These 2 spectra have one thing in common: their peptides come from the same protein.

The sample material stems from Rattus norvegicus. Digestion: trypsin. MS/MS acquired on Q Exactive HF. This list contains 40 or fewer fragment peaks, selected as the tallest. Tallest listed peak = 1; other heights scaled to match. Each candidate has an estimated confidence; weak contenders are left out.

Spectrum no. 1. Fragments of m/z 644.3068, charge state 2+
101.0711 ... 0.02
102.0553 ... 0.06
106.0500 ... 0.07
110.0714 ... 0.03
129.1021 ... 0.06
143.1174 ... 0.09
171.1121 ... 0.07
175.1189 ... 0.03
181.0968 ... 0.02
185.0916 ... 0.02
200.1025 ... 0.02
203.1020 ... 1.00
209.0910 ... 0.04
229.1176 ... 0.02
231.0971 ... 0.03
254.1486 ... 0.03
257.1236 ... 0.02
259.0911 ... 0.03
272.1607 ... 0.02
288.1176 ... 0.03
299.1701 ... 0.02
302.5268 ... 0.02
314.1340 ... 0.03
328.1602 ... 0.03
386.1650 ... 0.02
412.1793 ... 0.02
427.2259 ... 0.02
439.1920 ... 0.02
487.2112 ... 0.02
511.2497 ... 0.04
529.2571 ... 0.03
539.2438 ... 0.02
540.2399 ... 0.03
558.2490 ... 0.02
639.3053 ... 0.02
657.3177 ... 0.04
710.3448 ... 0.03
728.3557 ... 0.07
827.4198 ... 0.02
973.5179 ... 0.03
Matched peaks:
106.0500,y1
203.1020,y2
171.1121,b2
272.1607,b3
529.2571,b6
657.3177,b7
728.3557,b8
827.4198,b9
185.0916,y2-H2O
314.1340,y3-H2O
254.1486,b3-H2O
511.2497,b6-H2O
639.3053,b7-H2O
710.3448,b8-H2O
143.1174,a2
200.1025,int. AQ
229.1176,int. VE
231.0971,int. TE
257.1236,int. GAQ
259.0911,int. EE
288.1176,int. TEG
299.1701,int. QAV
328.1602,int. GAQA
386.1650,int. EGAQ
101.0711,imm(Q)
102.0553,imm(E)
Sequence: AVTEGAQAVEEPS
Conf.: very high
Next best: nothing close

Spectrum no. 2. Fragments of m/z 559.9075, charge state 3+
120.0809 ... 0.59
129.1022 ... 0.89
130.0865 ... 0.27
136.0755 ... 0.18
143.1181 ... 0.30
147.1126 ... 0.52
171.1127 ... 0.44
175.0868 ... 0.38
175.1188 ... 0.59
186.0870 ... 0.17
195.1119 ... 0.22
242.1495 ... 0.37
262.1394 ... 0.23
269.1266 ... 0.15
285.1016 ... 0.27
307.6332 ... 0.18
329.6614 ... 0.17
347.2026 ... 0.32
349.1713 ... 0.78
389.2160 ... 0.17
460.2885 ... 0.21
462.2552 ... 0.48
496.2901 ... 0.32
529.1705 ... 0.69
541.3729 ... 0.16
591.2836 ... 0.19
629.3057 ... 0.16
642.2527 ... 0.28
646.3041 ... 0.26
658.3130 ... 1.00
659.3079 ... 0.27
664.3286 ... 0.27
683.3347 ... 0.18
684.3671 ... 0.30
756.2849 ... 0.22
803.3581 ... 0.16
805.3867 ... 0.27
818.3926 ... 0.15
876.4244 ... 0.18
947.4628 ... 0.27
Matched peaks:
147.1126,y1
262.1394,y2
349.1713,y3
175.0868,y3^2
462.2552,y4
664.3286,y5
285.1016,b2
529.1705,b4
642.2527,b5
129.1022,y1-H2O
130.0865,y1-NH3
Sequence: M[+15.9949]HEDINEEW[+15.9949]ISDK
Conf.: high
Next best: nothing close

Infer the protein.
NADH-ubiquinone oxidoreductase 75 kDa subunit, mitochondrial (Ndufs1, Q66HF1).

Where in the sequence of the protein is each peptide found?
MHEDINEEWISDK (277-289), AVTEGAQAVEEPS (713-725).

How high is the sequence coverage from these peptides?
26 of its 727 residues (4%).